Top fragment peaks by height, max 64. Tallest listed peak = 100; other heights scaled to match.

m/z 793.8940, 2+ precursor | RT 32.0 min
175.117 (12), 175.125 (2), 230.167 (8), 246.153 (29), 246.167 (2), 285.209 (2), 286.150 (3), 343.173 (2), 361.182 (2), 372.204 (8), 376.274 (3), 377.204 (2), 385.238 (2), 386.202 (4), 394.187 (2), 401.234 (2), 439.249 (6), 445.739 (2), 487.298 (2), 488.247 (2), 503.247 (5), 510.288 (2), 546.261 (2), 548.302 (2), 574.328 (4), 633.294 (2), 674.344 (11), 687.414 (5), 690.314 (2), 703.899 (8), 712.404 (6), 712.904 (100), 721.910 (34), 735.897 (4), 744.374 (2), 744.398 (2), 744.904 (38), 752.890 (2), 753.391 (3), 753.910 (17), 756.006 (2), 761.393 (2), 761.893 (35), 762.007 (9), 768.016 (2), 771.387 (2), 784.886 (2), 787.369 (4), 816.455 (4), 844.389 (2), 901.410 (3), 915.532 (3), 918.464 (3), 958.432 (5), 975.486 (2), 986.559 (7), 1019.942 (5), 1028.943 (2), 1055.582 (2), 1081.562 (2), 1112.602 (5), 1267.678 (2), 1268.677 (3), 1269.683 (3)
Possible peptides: {"[TMT6plex]-M[Oxidation]GS[Phospho]AVEISALQR": "99%"}
Mods: a TMT 6/10/11-plex tag on the N-terminus, oxidation on M1 and phosphorylation on S3
Calculated mass: 1585.7738 Da
Precursor mass error: -0.2 ppm
Bonds covered: 8 of 11
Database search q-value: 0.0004
Protein: Catenin delta-1 isoform X1 (ctnnd1, A0A8M9Q686)
Protein positions: 242-253
Protein's organism: Danio rerio
Observed mass: 1585.773 Da
Fragment annotation:
| m/z | ion |
|---|---|
| 175.117 | y1 |
| 487.298 | y4 |
| 574.328 | y5 |
| 687.414 | y6 |
| 816.455 | y7 |
| 915.532 | y8 |
| 986.559 | y9 |
| 377.204 | b1 |
| 286.150 | y2-NH3 |
| 1055.582 | y10-H3PO4 |
| 1112.602 | y11-H3PO4 |
| 503.247 | b3-H3PO4 |
| 744.904 | parent-H3PO4++ |
| 761.893 | parent-CH4SO++ |
| 784.886 | parent-H2O++ |
| 230.167 | cleaved tag |

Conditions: In terms of species, the sample is from Danio rerio. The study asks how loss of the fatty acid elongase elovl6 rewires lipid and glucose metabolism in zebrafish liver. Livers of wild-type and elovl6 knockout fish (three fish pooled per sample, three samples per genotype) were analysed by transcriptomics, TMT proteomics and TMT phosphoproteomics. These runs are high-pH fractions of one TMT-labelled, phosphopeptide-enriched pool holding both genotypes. Conditions of this sample: material: liver; extract: IMAC phosphopeptide enrichment; tmt mix: wild type and elovl6 knockout livers. Digestion enzyme: trypsin. MS2 spectra: HCD, acquired on Q Exactive Plus.